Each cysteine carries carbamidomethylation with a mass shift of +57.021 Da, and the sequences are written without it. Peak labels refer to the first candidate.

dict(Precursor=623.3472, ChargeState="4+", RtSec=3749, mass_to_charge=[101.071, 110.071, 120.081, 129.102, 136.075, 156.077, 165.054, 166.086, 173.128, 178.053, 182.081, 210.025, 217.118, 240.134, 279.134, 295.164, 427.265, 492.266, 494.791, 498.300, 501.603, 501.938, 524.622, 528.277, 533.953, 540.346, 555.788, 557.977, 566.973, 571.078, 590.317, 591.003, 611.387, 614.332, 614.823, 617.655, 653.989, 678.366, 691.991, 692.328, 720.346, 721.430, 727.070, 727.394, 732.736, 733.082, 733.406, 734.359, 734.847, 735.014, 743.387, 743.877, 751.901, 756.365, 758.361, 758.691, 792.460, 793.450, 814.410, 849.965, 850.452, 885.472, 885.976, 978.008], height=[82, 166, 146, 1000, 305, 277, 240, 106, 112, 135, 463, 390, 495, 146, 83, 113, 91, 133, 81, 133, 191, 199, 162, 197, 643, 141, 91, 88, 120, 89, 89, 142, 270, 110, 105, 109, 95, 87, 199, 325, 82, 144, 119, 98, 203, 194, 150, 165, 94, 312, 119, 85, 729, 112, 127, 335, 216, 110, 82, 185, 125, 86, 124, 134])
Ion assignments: 101.07 [Imm-Q] | 120.08 [Imm-F] | 136.08 [Imm-Y] | 182.08 [y1] | 240.13 [b2-H2O] | 295.16 [y2] | 427.27 [int(GQKL)] | 494.79 [y9 2+] | 501.60 [b13 3+] | 501.94 [b13 3+ 13C] | 533.95 [b14 3+] | 566.97 [b15 3+] | 678.37 [b12 2+] | 721.43 [y6] | 732.74 [b20 3+] | 743.39 [b13-NH3 2+] | 751.90 [b13 2+] | 792.46 [y7] | 849.97 [b15 2+] | 885.47 [b16 2+] | 885.98 [b16 2+ 13C] | 978.01 [b18 2+]
Peptide call: KEKIEAEKGRDAFPVAGQKLIY (confidence 0.90)
PTMs: none | Calculated mass: 2489.3642 Da | Source protein: UV excision repair protein RAD23 homolog A (RAD23A, P54725) | Location: 29-50 | Observed mass: 2489.360 Da | Stretches of unproven order: K1-A12, G17-Q18, K19-L20

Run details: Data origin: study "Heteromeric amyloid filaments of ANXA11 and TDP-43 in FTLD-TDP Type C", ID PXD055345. The sample was prepared from Homo sapiens. Recorded for this sample: material: prefrontal cortex, sarkosyl-insoluble filament extract; clinical group: FTLD-TDP type C; extract: sarkosyl-insoluble, chymotrypsin digest; fraction: 4. Protease: chymotrypsin. Run on Q Exactive Plus, fragmented with HCD.